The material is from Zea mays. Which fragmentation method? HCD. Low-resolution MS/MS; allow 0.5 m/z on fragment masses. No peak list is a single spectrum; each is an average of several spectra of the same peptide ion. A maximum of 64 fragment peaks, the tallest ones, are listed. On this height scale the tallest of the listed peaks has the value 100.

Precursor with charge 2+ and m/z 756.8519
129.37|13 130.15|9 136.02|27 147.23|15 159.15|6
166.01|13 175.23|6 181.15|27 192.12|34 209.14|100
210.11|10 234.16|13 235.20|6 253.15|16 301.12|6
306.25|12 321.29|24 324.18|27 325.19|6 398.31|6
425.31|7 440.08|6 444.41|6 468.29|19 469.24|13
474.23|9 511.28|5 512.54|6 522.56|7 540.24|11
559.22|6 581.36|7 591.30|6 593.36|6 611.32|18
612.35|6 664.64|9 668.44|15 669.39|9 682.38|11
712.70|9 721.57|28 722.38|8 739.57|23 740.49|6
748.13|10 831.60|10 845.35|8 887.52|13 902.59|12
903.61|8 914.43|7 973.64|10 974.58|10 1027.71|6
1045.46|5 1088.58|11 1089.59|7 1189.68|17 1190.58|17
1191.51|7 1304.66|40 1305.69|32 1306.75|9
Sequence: AHDTDAAYSLFSSK (0.99)
Share of listed intensity explained: 67%
Peak identities: {"136.02": "imm. Y", "147.23": "y1", "181.15": "a2", "192.12": "b2-NH3", "209.14": "b2", "234.16": "y2", "306.25": "b3-H2O", "321.29": "y3", "324.18": "b3", "425.31": "b4", "468.29": "y4", "540.24": "b5", "581.36": "y5", "593.36": "b6-H2O", "611.32": "b6", "612.35": "b6 M+1", "668.44": "y6", "682.38": "b7", "721.57": "y13^2+", "748.13": "precursor-H2O^2+", "831.60": "y7", "845.35": "b8", "902.59": "y8", "903.61": "y8 M+1", "914.43": "b9-H2O", "973.64": "y9", "1045.46": "b10", "1088.58": "y10", "1089.59": "y10 M+1", "1189.68": "y11", "1304.66": "y12", "1305.69": "y12 M+1"}